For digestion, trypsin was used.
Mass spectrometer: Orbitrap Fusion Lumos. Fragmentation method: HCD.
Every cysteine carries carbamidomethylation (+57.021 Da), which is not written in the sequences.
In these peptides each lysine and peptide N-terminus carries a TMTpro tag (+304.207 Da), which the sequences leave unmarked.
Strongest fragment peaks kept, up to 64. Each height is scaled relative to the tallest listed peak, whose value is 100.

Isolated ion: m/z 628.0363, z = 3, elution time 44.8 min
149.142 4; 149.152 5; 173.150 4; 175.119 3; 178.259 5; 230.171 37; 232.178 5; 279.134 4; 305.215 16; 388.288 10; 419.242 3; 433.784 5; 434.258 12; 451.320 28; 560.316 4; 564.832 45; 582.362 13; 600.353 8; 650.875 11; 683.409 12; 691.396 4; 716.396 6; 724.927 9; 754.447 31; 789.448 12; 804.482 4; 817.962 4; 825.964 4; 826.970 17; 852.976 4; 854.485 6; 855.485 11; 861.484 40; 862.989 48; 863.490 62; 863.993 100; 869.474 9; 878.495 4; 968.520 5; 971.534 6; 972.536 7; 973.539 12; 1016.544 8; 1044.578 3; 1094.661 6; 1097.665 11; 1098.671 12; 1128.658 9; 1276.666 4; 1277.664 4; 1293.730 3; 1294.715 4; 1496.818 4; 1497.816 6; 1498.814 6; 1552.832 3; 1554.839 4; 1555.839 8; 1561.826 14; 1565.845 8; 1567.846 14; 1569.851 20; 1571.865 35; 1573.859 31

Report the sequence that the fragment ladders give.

Precursor m/z = 628.0363, charge = 3+, neutral mass = 1881.087 Da.

Series: y; read from: C-terminus; start: water plus a proton (19.018):
y1 451.320: +432.302 = K(+304.21)
y2 582.362: +131.042 = M
y3 683.409: +101.047 = T
y4 754.447: +71.038 = A
y5 869.474: +115.027 = D
y6 1016.544: +147.070 = F
Spacing between the final y ion and MH+: 865.55 = a gap that may be E + K(+304.21), after taking off the terminal +304.21 (this step gives no order)

The b-ion series, read from the N-terminus, with a start of 1.007 (one proton):
b1 434.258: +433.251 = E with the terminal +304.21
b? 1128.658: +694.400 = an open gap

Joining the ladders at b 434.258 and y 1016.544: 432.30 = K(+304.21)

So the match is EKFDATMK, and its mass works out to 1881.085 Da.

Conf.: near certain
Peak annotations:
ion	m/z
b4++	564.832
y4	754.447
y1	451.320
cleaved tag	305.215
y2	582.362
b1	434.258
y3	683.409
b6++	650.875
y5	869.474
y7++	724.927
b4	1128.658
y6	1016.544
b5++	600.353
b7++	716.396
b2++	433.784